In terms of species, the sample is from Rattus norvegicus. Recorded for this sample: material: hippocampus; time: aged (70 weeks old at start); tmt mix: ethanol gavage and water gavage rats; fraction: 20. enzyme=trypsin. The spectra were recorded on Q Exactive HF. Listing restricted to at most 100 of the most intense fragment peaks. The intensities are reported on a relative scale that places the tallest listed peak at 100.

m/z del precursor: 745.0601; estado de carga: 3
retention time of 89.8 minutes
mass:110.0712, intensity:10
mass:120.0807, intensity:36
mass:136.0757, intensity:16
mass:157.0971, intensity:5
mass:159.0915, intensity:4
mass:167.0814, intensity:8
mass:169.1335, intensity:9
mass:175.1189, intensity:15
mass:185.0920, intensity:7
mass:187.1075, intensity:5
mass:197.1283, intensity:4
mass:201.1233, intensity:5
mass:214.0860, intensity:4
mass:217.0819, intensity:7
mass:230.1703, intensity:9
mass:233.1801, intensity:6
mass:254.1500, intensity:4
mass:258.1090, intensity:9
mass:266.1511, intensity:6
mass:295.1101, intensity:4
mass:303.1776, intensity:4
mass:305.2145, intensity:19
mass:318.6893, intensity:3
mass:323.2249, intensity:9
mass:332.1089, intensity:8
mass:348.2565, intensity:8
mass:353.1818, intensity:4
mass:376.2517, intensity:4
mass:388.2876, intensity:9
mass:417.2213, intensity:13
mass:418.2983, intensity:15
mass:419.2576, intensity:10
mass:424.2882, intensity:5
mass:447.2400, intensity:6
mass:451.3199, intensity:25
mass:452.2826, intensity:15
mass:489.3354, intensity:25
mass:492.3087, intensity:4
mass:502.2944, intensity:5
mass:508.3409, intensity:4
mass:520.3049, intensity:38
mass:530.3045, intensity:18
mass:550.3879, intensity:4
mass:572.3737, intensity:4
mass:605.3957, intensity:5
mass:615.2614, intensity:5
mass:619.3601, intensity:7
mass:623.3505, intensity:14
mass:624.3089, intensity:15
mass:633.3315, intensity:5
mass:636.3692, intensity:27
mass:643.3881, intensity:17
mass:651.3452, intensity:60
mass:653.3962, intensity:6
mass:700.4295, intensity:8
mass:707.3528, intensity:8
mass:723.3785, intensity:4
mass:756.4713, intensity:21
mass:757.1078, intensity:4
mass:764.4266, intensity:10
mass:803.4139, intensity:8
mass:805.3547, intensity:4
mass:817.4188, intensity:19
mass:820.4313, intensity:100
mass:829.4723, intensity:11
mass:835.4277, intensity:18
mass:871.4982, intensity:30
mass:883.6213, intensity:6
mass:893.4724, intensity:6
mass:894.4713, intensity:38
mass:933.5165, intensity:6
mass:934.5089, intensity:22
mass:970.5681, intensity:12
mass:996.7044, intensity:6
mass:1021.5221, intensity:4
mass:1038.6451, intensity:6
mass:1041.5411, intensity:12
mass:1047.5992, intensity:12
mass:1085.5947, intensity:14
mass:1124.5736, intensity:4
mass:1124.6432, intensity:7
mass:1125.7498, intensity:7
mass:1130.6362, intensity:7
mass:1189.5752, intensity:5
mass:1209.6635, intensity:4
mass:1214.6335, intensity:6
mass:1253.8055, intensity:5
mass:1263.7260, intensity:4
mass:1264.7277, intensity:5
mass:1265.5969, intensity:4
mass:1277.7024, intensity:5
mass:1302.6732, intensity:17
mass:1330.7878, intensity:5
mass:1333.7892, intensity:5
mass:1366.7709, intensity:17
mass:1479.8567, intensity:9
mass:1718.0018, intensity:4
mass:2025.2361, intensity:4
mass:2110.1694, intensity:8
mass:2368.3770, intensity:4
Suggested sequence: (tmtpro)-LAM(ox)QEFM(ox)ILPVGASSFR [99%]
Modifications: a TMTpro tag on the N-terminus, oxidation on M3 and oxidation on M7
Molecular formula: C94[13C]7H162N22[15N]2O28S2
Share of listed intensity explained: 27%
Residues the ladder does not order: F6-I8, G12-F16
Marked peaks: F immonium 120.0807, y1 175.1189, int PVG 254.1500, tag ion 305.2145, b1 418.2983, b2 489.3354, b3-CH4SO 572.3737, y6 624.3089, b3 636.3692, b4-CH4SO 700.4295, y7 723.3785, b4 764.4266, y8 820.4313, b5-CH4SO 829.4723, b5 893.4724, y9 933.5165